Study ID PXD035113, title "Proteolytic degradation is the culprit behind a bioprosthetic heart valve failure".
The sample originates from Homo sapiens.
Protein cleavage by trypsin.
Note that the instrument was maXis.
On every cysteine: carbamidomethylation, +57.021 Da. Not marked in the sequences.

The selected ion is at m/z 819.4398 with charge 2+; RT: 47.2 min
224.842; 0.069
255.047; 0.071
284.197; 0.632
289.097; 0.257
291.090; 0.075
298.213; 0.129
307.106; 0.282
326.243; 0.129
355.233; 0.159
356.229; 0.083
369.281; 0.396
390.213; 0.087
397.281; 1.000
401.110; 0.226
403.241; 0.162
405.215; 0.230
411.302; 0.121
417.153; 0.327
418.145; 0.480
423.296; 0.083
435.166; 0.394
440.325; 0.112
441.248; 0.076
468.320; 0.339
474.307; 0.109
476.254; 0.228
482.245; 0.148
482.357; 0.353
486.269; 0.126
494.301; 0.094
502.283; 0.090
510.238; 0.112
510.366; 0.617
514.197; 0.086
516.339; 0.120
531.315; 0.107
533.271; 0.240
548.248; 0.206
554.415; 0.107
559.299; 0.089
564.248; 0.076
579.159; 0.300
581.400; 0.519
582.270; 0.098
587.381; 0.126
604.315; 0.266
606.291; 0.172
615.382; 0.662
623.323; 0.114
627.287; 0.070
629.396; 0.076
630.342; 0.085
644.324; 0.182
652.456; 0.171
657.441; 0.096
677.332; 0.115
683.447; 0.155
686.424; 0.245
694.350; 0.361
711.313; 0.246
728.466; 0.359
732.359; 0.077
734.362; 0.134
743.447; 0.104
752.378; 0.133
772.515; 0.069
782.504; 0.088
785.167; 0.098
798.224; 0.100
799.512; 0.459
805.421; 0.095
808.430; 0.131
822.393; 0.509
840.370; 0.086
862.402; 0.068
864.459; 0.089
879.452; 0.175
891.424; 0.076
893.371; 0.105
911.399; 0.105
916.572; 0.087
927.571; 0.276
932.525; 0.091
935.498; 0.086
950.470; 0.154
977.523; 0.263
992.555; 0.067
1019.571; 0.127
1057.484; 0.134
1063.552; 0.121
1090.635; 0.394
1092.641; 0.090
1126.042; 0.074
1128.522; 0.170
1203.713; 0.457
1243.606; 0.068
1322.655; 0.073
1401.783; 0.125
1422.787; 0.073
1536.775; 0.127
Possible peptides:
  ALVLIAFAQYLQQC | almost certain, 99%
Mods: only the fixed ones | Elemental formula: C76H120N18O20S | Calculated monoisotopic mass: 1636.8647 Da | Explained intensity: 44% | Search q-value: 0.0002 | Protein match: Albumin (ALB, P02768) | Protein positions: 45-58 | Species: Homo sapiens | Order not shown by the fragments: A1-V3, Q13-C14
Fragment assignments:
* 284.20 = b3
* 289.10 = y2-18
* 298.21 = LIA internal
* 307.11 = y2
* 326.24 = LVL internal
* 397.28 = b4
* 405.22 = QYL internal
* 417.15 = y3-18
* 418.15 = y3-17
* 435.17 = y3
* 476.25 = AQYL internal
* 510.24 = FAQY internal
* 510.37 = b5
* 533.27 = QYLQ internal
* 548.25 = y4
* 581.40 = b6
* 711.31 = y5
* 728.47 = b7
* 799.51 = b8
* 893.37 = y7-17
* 927.57 = b9
* 1057.48 = y8
* 1090.64 = b10
* 1128.52 = y9
* 1203.71 = b11